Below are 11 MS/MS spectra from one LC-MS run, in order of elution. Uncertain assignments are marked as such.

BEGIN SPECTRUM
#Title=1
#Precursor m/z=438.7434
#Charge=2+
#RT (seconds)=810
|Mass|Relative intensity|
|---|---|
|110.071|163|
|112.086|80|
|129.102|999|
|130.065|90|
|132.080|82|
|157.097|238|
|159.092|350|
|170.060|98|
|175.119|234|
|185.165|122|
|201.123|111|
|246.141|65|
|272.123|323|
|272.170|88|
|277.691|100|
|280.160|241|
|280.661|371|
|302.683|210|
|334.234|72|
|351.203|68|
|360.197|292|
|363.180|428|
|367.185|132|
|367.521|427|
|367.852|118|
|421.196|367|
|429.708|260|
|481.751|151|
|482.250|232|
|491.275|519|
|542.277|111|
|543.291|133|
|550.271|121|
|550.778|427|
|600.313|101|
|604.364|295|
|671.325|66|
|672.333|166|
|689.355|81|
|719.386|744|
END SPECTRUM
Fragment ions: y1 +R at 175.119, y3 +GM at 363.180, y4 +K at 491.275, y4++ at 246.141, y5 +L at 604.364, y5++ at 302.683, y6 +D at 719.386, y6++ at 360.197, b2 +GV at 157.097, b3 +D at 272.123, a2 at 129.102, Imm-R-NH3 at 112.086
Candidate sequences:
1. GVDLKGMR picked at isotope +1 (high, 98%)
Share of listed intensity explained: 48% | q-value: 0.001 | Residues the ladder does not order: G1-V2, G6-M7

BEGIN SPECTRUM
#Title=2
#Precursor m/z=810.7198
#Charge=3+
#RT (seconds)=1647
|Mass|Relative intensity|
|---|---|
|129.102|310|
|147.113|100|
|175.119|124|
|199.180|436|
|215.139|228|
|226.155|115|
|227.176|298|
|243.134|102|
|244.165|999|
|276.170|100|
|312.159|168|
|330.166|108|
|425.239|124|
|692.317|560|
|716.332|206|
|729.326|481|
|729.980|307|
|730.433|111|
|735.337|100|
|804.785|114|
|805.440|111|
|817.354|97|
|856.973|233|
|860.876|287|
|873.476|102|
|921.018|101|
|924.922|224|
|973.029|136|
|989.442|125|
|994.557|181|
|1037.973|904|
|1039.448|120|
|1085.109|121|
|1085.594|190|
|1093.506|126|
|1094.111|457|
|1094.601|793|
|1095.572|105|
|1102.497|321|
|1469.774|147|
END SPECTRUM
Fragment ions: y1 +R at 175.119, y10++ at 716.332, y12++ +SD at 817.354, y13++ +S at 860.876, y14++ +K at 924.922, y15++ +E at 989.442, y16++ +P at 1037.973, y16+++ at 692.317, y17++ +E at 1102.497, b2 +II at 227.176, b10-NH3 at 1095.572, a2 at 199.180
Candidate sequences:
1. IIEPEKSSDLQMFC(pam)DRYER (very low, 35%)
2. none of these (medium, 65%)

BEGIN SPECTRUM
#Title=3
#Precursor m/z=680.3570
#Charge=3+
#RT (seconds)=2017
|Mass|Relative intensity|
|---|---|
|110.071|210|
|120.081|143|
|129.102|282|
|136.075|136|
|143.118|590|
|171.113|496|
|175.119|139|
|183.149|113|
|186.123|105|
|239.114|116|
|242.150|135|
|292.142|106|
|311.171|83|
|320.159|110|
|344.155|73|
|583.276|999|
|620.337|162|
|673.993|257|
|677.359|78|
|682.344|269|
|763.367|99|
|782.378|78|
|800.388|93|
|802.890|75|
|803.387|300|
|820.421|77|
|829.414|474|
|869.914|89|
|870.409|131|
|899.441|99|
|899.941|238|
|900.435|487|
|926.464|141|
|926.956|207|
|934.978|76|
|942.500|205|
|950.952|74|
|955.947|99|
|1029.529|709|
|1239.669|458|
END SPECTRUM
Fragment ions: y1 +R at 175.119, y4 +PC(pam)H at 583.276, y4++ at 292.142, y5 +V at 682.344, y6 +F at 829.414, y7 +I at 942.500, y8 +S at 1029.529, y10 +PI at 1239.669, y10++ at 620.337, y11++ +N at 677.359, y14++ +NAT at 820.421, y17++ +ASA at 934.978, b2 +AV at 171.113, b3 +A at 242.150, b9 at 800.388, y17-NH3++ at 926.464, b4-H2O at 311.171, b9-H2O at 782.378, a2 at 143.118, internal ASAN at 344.155, Imm-H at 110.071, Imm-F at 120.081
Candidate sequences:
1. AVASANATNPISIFVPC(pam)HR (medium, 70%)
2. none of these (very low, 30%)

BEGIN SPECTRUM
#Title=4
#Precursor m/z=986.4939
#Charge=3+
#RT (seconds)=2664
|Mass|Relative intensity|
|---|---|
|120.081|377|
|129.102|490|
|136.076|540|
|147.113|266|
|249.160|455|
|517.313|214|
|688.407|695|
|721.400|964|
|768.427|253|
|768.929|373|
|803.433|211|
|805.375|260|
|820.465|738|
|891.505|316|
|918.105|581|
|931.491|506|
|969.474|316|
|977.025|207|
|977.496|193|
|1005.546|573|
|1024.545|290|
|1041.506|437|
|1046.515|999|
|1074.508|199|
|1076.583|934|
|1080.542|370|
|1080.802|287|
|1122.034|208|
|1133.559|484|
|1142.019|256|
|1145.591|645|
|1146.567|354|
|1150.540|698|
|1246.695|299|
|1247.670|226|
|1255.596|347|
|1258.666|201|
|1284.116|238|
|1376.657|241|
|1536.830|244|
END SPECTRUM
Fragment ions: y1 +K at 147.113, y6 at 688.407, y7 +D at 803.433, y9 +GA at 931.491, y10 +D at 1046.515, y11 +V at 1145.591, y12 +L at 1258.666, y1-H2O at 129.102, Imm-F at 120.081, Imm-Y at 136.076
Candidate sequences:
1. LTVNNGETAYTFTGTGALVDGADPMSLIK picked at isotope +1 (medium, 75%)
2. LTVNN(deam)GETAYTFTGTGALVDGADPMSLIK (very low, 10%)
3. none of these (very low, 15%)

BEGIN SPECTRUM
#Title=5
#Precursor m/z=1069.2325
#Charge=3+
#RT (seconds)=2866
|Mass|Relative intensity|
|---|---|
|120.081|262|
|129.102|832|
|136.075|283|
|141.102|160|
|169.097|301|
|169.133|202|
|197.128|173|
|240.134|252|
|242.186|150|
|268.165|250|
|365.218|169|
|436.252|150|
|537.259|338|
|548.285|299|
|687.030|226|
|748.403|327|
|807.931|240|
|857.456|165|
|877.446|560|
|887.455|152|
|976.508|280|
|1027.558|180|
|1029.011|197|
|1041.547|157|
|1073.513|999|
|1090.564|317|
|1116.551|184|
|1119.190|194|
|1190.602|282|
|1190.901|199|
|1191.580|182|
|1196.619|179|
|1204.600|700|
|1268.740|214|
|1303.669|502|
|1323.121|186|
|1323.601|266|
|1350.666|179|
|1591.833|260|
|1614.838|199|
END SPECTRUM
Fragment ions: y4 at 548.285, y6 +SL at 748.403, y7 +E at 877.446, y8 +V at 976.508, y9 +N at 1090.564, y10 +N at 1204.600, y11 +V at 1303.669, y14 +PTI at 1614.838, y14++ at 807.931, b2 +IK at 242.186, b12 at 1268.740, b15 +YGC at 1591.833, y1-H2O at 129.102, internal PA-CO at 141.102, internal PA at 169.097, internal PAA at 240.134, Imm-F at 120.081, Imm-Y at 136.075
Candidate sequences:
1. IKPPYFPAAIGLYGCPTIVNNVESLC(pam)QVK (low, 40%)
2. none of these (low, 60%)

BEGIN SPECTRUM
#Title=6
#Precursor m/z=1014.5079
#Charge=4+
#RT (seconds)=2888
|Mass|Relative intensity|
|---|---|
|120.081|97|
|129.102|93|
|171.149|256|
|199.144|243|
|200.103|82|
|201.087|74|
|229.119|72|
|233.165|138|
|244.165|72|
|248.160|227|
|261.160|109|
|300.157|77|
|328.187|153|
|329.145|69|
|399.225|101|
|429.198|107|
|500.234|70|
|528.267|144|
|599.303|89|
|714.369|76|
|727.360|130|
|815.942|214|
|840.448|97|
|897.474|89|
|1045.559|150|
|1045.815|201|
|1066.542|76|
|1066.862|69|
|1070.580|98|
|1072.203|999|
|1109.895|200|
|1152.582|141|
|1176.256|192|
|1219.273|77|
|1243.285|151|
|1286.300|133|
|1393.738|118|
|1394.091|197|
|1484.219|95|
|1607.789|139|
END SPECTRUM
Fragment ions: y2 +TK at 248.160, y12++ at 714.369, y29++ at 1607.789, y29+++ at 1072.203, y30+++ +I at 1109.895, y31+++ +Q at 1152.582, y32+++ +A at 1176.256, y33+++ +E at 1219.273, b2 +VV at 199.144, b3 +E at 328.187, b4 +A at 399.225, b5 +E at 528.267, b6 +A at 599.303, b7 +Q at 727.360, b8 +I at 840.448, y1-H2O at 129.102, y16-H2O++ at 897.474, a2 at 171.149, internal AQ at 200.103, internal EA at 201.087, internal VE at 229.119, internal VEA at 300.157, internal EAQ at 329.145, internal VEAE at 429.198, Imm-F at 120.081
Candidate sequences:
1. VVEAEAQIPMAMAEAFRNGNLGVLDYARYQNVVADTK picked at isotope +1 (low, 55%)
2. VVEAEAQIPMAMAEAFRN(deam)GNLGVLDYARYQNVVADTK (very low, 20%)
3. none of these (very low, 25%)

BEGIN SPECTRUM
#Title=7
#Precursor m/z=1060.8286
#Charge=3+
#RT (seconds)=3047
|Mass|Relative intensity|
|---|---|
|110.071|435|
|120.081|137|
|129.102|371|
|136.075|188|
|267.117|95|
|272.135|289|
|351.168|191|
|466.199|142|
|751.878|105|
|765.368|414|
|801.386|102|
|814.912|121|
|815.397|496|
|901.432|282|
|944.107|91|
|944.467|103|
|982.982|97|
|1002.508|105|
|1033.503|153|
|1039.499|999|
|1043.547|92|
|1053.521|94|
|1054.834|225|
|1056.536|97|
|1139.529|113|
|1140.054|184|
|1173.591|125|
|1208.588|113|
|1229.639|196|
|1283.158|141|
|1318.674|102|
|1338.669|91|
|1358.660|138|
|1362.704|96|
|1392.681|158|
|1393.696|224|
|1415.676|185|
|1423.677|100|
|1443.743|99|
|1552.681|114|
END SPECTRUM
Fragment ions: y3 +M(ox)GK at 351.168, y4 +D at 466.199, y6 +WL at 765.368, b2 +RD at 272.135, b7 at 815.397, b11 at 1229.639, b12 +Y at 1392.681, b14++ +HV at 814.912, b19++ at 1139.529, y1-H2O at 129.102, p-NH3+++ at 1054.834, Imm-H at 110.071, Imm-F at 120.081, Imm-Y at 136.075, b12 iso1 at 1393.696
Candidate sequences:
1. RDPMAMLPFIGYHVGDYWQHWLDM(ox)GK picked at isotope +1 (medium, 80%)
2. RDPMAMLPFIGYHVGDYWQ(deam)HWLDM(ox)GK (very low, 5%)

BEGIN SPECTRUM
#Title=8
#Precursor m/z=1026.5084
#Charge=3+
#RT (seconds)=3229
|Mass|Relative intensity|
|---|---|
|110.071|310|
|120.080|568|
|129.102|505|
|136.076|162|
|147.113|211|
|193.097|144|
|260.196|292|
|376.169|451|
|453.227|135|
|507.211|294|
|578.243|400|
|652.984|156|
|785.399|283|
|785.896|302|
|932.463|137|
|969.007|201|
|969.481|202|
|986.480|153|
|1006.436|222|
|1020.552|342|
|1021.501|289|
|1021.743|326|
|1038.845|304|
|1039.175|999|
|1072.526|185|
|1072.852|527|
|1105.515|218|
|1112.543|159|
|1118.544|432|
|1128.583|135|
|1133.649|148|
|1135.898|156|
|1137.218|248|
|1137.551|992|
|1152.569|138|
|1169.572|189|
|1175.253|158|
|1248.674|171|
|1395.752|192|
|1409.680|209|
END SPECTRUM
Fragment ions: y1 +K at 147.113, y2 +I at 260.196, y10 at 1133.649, y11 +D at 1248.674, y12 +F at 1395.752, b4 at 453.227, b9 at 1006.436, b10 +V at 1105.515, y1-H2O at 129.102, Imm-H at 110.071, Imm-F at 120.080, Imm-Y at 136.076
Candidate sequences:
1. MALHFGDYAVTEAGFAFDLGAEKFLDIK picked at isotope +1 (fairly high, 90%)
Share of listed intensity explained: 27% | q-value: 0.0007 | Residues the ladder does not order: M1-H4, F5-A9, T11-A16, L19-D26

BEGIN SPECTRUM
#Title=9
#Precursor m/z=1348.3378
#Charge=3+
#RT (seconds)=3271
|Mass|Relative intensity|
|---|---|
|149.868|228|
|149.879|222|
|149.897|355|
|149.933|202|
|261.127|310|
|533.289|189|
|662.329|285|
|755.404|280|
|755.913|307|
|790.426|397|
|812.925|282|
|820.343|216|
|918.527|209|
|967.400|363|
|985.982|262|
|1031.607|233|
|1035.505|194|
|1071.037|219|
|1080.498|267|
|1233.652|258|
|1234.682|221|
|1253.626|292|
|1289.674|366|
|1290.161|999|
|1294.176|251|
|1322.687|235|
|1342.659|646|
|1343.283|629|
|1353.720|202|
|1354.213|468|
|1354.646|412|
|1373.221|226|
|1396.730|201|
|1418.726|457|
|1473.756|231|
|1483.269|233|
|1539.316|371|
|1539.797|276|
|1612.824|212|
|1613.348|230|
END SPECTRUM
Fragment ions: y4 at 533.289, y5 +E at 662.329, y6 +K at 790.426, y7 +K at 918.527, y8 +I at 1031.607, y10 +SD at 1233.652, y11 +Y at 1396.730, y12++ +L at 755.404, y13++ +D at 812.925, y22++ at 1289.674, y23++ +K at 1353.720, b7 at 820.343, b8 +F at 967.400, b9 +L at 1080.498, y25-NH3++ at 1473.756, p-NH3+++ at 1342.659, y12++ iso1 at 755.913, y23++ iso1 at 1354.213
Candidate sequences:
1. GLDFEEEFLQEKPDILAVTEDDLYSDIKKELC(pam)AR (very low, 35%)
2. none of these (medium, 65%)

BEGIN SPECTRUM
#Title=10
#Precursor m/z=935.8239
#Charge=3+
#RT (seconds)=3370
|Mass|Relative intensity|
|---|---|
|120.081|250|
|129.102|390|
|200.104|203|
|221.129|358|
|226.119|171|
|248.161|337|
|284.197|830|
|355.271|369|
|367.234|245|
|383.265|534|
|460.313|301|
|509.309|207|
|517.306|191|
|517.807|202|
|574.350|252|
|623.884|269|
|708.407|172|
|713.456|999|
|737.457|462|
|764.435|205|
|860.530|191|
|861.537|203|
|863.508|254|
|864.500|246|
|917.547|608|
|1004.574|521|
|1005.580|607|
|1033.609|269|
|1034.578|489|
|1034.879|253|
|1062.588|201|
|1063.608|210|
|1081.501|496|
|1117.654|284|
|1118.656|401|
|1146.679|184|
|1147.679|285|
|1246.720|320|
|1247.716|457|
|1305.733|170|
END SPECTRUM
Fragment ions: Imm-F at 120.081
Candidate sequences:
1. ELQEQLAQFSKEAAEQQVALCRQR picked at isotope +2 (low, 40%)
2. VTKTTRDYLDEHGFLEIETPILSK (very low, 10%)
3. none of these (low, 50%)

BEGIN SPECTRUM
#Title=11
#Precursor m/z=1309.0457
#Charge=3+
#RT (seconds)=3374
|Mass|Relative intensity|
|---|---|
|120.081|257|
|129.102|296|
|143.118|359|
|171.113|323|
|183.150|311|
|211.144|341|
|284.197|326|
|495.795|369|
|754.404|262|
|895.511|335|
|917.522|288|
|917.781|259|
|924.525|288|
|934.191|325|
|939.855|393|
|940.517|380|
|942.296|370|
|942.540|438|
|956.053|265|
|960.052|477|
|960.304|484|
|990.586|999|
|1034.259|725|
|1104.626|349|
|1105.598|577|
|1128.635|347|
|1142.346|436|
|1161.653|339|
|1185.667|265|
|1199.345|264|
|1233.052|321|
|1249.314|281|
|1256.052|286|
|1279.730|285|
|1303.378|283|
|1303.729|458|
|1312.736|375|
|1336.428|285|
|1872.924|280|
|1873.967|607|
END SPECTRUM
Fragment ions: y9 at 990.586, y9++ at 495.795, y10 +D at 1105.598, p-NH3+++ at 1303.378
Candidate sequences:
1. ALGEEVLDGILDKSSNPLLLILDC(pam)VQDPHNLGAILR (very low, 25%)
2. none of these (medium, 75%)

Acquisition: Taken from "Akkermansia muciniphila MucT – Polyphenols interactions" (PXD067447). The origin of the sample is Akkermansia muciniphila ATCC BAA-835. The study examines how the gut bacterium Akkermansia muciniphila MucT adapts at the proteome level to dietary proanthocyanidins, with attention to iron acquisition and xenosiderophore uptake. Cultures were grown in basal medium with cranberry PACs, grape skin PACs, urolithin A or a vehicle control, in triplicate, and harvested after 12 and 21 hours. Sample details: strain: MucT (ATCC BAA-835); material: cells; medium: basal medium; treatment: vehicle control; time: 21 h. Protein cleavage by trypsin. Instrument = Orbitrap Exploris 480; fragmentation = HCD.